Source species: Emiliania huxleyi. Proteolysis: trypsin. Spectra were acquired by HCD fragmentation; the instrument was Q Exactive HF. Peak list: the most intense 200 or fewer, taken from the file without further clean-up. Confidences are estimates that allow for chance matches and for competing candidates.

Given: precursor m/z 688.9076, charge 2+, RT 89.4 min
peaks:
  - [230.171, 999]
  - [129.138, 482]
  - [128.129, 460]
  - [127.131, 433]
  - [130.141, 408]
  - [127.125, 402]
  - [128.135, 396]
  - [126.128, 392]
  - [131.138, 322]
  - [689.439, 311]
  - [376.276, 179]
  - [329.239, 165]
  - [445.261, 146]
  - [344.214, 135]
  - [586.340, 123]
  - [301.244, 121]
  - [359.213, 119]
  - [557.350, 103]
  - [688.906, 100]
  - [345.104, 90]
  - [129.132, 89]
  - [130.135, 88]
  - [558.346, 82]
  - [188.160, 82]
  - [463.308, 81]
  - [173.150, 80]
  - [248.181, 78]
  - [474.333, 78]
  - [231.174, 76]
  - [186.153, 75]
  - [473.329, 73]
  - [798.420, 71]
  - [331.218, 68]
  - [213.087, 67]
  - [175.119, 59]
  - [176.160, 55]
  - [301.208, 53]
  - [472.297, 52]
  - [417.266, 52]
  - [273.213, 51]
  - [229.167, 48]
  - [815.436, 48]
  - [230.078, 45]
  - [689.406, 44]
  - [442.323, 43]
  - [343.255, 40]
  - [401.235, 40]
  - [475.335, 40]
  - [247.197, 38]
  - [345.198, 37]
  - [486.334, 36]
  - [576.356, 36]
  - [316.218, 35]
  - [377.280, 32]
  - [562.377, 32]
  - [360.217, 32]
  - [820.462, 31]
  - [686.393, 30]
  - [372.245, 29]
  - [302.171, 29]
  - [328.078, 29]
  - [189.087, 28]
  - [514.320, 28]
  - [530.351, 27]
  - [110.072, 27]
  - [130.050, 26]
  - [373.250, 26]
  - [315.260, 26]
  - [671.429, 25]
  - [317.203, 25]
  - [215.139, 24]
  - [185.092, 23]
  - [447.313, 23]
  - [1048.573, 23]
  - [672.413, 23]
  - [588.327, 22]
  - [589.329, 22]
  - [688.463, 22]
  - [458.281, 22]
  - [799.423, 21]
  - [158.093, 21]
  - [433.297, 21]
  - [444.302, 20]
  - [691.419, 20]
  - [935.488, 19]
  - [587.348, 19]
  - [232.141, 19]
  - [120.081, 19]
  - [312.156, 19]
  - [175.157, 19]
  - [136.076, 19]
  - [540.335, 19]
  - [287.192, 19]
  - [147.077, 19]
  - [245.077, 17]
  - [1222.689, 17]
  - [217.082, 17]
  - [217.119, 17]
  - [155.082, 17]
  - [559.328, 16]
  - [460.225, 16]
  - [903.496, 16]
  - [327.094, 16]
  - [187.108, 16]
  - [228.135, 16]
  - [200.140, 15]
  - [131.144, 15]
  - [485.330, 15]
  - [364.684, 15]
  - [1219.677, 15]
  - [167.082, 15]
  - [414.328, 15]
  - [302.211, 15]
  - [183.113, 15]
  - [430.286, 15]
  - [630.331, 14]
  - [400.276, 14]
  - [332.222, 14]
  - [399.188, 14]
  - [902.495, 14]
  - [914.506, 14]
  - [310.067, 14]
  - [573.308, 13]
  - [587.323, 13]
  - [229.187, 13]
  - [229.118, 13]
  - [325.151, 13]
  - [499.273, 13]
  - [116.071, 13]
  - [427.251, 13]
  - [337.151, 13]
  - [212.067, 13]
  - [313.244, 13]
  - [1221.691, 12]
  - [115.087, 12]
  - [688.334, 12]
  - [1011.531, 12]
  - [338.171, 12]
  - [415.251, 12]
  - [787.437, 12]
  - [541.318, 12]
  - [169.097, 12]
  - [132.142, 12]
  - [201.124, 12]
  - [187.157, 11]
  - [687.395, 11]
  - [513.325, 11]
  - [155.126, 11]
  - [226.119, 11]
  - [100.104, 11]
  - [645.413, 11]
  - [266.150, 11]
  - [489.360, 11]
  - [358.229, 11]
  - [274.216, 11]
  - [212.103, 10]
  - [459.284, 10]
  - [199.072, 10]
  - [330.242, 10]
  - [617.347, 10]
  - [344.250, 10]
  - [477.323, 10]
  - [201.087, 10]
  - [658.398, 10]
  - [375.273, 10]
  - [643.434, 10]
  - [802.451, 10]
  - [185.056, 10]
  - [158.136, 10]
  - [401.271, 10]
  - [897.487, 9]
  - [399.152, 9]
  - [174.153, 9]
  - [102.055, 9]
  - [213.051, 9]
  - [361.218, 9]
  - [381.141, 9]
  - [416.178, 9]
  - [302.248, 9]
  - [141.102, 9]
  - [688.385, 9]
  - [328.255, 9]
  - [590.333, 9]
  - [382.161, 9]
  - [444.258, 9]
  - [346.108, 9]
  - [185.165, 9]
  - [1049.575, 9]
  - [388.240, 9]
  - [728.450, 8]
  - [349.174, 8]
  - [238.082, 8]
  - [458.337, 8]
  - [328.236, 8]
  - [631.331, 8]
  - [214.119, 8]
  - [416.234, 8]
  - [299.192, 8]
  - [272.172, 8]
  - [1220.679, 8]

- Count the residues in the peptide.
  Number of residues: 8.

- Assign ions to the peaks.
  376.276 → y1 +K(tmt)
463.308 → y2 +S
562.377 → y3 +V
691.419 → y4 +E
820.462 → y5 +E
935.488 → y6 +D
1048.573 → y7 +I
329.239 → b1 +(tmt)-V
442.323 → b2 +I
557.350 → b3 +D
686.393 → b4 +E
815.436 → b5 +E
914.506 → b6 +V
802.451 → y5-H2O
301.244 → a1
414.328 → a2
658.398 → a4
787.437 → a5
688.906 → p++
102.055 → imm. E
230.171 → cleaved tag
126.128 → reporter
127.125 → reporter
127.131 → reporter
128.129 → reporter
128.135 → reporter
129.132 → reporter
129.138 → reporter
130.135 → reporter
130.141 → reporter
131.138 → reporter
131.144 → reporter
132.142 → reporter M+1
231.174 → cleaved tag M+1
302.248 → a1 M+1
330.242 → b1 M+1
377.280 → y1 M+1
687.395 → b4 M+1
689.406 → p++ M+1
1049.575 → y7 M+1

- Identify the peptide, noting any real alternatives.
  (tmt)-VIDEEVSK(tmt)
Probability correct: 99%
Also possible: none close

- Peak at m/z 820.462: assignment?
  m/z 820.462 is due to y5, that is, the last 5 residues (EEVSK), charge 1+.

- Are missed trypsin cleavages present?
  No site was missed.

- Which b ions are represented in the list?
  b1, b2, b3, b4, b5 and b6.